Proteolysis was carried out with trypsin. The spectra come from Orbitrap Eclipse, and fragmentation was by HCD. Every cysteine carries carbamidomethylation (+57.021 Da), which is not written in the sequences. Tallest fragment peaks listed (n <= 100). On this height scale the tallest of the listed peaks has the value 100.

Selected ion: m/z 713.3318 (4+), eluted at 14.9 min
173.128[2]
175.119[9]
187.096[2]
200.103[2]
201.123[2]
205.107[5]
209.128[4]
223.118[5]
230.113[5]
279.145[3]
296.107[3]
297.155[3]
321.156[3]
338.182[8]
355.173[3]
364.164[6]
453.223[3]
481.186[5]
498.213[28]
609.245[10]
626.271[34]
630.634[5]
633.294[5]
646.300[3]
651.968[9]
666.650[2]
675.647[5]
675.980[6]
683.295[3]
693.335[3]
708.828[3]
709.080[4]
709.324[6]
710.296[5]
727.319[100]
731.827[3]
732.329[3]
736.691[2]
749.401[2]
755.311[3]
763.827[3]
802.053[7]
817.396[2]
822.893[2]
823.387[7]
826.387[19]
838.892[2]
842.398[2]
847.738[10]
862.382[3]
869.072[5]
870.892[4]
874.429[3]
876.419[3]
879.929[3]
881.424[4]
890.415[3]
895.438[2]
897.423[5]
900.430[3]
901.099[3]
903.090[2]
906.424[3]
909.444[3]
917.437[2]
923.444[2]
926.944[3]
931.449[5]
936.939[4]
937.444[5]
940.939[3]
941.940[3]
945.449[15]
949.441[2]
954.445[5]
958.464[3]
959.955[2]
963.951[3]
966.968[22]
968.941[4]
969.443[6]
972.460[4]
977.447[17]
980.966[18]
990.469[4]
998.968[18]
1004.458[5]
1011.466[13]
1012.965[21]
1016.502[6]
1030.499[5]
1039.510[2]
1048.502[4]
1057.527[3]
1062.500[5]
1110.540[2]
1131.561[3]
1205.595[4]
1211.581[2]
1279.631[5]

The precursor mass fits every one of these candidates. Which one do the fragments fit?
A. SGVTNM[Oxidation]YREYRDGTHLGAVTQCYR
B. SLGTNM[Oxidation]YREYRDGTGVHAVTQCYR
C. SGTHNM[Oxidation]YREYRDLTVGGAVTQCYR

Option: C; peptide: SGTHNM[Oxidation]YREYRDLTVGGAVTQCYR.

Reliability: very strong
Ions assigned:
int. TV-CO: 173.128
y_1: 175.119
int. TV: 201.123
int. TQ: 230.113
y_2-NH3: 321.156
y_2: 338.182
y_5^2: 364.164
y_3-NH3: 481.186
y_3: 498.213
y_4-NH3: 609.245
y_4: 626.271
b_17^3: 651.968
b_18^3: 675.647
b_18^3 iso1: 675.980
precursor-H2O^4: 708.828
precursor-NH3^4: 709.080
y_5-NH3: 710.296
y_5: 727.319
b_12-NH3^2: 755.311
b_12^2: 763.827
y_20^3: 823.387
y_6: 826.387
b_14-NH3^2: 862.382
y_21^3: 869.072
b_14^2: 870.892
y_15^2: 879.929
y_7: 897.423
y_8: 954.445
b_17-NH3^2: 968.941
b_17-NH3^2 iso1: 969.443
b_17^2: 977.447
b_18-NH3^2: 1004.458
y_9: 1011.466
b_18^2: 1012.965
b_19^2: 1062.500
y_10: 1110.540
y_11: 1211.581